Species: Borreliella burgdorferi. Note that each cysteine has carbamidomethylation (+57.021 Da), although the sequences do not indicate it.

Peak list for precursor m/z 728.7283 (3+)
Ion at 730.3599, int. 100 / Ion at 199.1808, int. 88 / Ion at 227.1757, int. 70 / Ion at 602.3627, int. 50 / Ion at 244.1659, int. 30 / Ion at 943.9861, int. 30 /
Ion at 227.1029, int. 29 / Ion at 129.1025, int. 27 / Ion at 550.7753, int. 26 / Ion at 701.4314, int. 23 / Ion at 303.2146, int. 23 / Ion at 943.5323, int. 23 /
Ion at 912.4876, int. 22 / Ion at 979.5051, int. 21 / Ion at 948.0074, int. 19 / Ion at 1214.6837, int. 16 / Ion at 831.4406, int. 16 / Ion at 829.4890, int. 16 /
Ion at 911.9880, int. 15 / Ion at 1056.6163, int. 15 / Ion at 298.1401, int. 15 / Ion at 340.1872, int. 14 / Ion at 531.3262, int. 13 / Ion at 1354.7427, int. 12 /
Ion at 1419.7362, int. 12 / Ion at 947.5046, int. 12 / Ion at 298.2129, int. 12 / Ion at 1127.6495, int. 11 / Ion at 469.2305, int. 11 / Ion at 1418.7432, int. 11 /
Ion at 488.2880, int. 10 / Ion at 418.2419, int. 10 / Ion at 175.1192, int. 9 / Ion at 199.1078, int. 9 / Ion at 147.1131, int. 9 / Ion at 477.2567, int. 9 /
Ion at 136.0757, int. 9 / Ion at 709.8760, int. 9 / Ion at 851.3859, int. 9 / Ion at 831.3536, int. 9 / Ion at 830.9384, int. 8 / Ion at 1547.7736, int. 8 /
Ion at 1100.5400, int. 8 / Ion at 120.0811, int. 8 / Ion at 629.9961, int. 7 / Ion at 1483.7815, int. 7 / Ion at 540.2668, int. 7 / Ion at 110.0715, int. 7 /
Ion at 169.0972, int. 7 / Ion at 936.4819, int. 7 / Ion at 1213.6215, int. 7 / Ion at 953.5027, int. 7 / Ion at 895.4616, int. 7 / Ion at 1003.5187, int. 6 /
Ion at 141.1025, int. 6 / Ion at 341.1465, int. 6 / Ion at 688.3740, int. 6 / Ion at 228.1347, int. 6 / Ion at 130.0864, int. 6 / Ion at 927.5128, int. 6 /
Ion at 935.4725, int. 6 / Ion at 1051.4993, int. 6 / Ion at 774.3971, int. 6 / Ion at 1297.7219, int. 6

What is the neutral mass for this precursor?
It comes to 2183.163 Da, via (m/z − 1.00728) × 3.

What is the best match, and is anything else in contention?
IIAPELEGM[Oxidation]SALNQVAIDRK - confident, 99%

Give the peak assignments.
129.1025 y(1)-H2O
130.0864 y(1)-NH3
141.1025 AP-CO internal
147.1131 y(1)
169.0972 AP internal
199.1078 PE-CO internal
199.1808 a(2)
227.1029 PE internal
227.1757 b(2)
228.1347 LN internal
298.1401 APE internal
298.2129 b(3)
303.2146 y(2)
340.1872 PEL internal
418.2419 y(3)
469.2305 PELE internal
531.3262 y(4)
602.3627 y(5)
701.4314 y(6)
709.8760 y(13)++
774.3971 y(14)++
829.4890 y(7)
830.9384 y(15)++
831.4406 y(15)++ iso1
895.4616 y(16)++
911.9880 y(17)-CH4SO++
912.4876 y(17)-CH4SO++ iso1
935.4725 y(17)-NH3++
943.5323 y(8)
943.9861 y(17)++
947.5046 y(18)-CH4SO++
948.0074 y(18)-CH4SO++ iso1
979.5051 y(18)++
1056.6163 y(9)
1127.6495 y(10)
1214.6837 y(11)
1297.7219 y(12)-CH4SO
1354.7427 y(13)-CH4SO
1418.7432 y(13)
1419.7362 b(14)-CH4SO
1483.7815 y(14)-CH4SO
1547.7736 y(14)

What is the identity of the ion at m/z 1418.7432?
The peak at m/z 1418.7432 is y(13): the last 13 residues (GMSALNQVAIDRK), charge 1+.

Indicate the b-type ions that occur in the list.
b2 and b3.